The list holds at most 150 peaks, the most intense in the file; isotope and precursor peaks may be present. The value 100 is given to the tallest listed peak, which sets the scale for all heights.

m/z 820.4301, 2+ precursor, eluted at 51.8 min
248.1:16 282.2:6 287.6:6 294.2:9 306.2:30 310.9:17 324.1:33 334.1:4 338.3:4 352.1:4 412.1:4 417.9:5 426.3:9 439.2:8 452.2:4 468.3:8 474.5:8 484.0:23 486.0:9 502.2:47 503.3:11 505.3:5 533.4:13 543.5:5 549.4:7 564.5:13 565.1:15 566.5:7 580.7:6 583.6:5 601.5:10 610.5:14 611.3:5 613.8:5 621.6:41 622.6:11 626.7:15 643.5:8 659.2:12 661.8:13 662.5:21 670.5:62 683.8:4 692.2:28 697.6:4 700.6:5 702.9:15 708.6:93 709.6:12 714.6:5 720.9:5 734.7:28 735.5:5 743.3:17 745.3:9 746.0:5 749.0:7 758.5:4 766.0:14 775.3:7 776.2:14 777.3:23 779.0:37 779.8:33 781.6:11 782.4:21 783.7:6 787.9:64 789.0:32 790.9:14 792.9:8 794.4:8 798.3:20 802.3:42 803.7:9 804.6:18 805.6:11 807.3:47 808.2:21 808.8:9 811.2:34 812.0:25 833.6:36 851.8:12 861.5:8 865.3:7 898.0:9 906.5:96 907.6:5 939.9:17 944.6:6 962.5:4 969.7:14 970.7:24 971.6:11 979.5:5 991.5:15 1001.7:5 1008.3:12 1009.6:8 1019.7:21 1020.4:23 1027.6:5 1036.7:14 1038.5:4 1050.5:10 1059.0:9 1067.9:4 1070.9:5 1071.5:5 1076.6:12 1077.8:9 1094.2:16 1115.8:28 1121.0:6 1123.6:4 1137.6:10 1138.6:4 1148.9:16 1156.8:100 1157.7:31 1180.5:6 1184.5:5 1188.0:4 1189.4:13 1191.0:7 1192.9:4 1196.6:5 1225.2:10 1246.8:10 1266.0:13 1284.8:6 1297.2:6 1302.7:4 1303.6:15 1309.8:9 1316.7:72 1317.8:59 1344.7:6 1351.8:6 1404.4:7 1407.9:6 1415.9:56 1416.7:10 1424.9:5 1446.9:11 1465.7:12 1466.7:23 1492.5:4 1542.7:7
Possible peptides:
* SHVC[+57.0215]WHVLGLLYR (prob. 99%)
Modifications: carbamidomethylation on C4
Molecular formula: C76H114N22O17S
Calculated monoisotopic mass: 1638.8453 Da
Neutral mass: 1638.846 Da
Residues whose order the peaks leave open: S1-H2
Peak annotations:
| m/z | ion |
|---|---|
| 1156.8 | y9+ |
| 906.5 | b7+ |
| 708.6 | y11++ |
| 1316.7 | y10+ |
| 670.5 | b5+ |
| 1317.8 | y10+ isotope |
| 1415.9 | y11+ |
| 807.3 | b6+ |
| 621.6 | y5+ |
| 833.6 | y7+ |
| 811.2 | precursor-H2O++ |
| 324.1 | b3+ |
| 1157.7 | y9+ isotope |
| 306.2 | b3-H2O+ |
| 734.7 | y6+ |
| 970.7 | y8+ |
| 808.2 | b6+ isotope |
| 1019.7 | b8+ |
| 564.5 | y4+ |
| 659.2 | y10++ |
| 1076.6 | b9+ |
| 1465.7 | b12+ |
| 971.6 | y8+ isotope |
| 622.6 | y5+ isotope |
| 1416.7 | y11+ isotope |
| 486.0 | y8++ |
| 1077.8 | b9+ isotope |
| 1284.8 | b11-H2O+ |
| 735.5 | y6+ isotope |
| 907.6 | b7+ isotope |
| 1302.7 | b11+ |
| 338.3 | y2+ |

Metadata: The material is from Arabidopsis thaliana. The sample: material: leaf; time: 6 weeks after germination; medium: soil, short-day; extract: Strep-Tactin XT affinity pull-down eluate. Proteins were digested with trypsin. Peptides were fragmented with CID and the spectra were recorded on Q Exactive HF. Expect fragment mass errors of up to 0.5 m/z.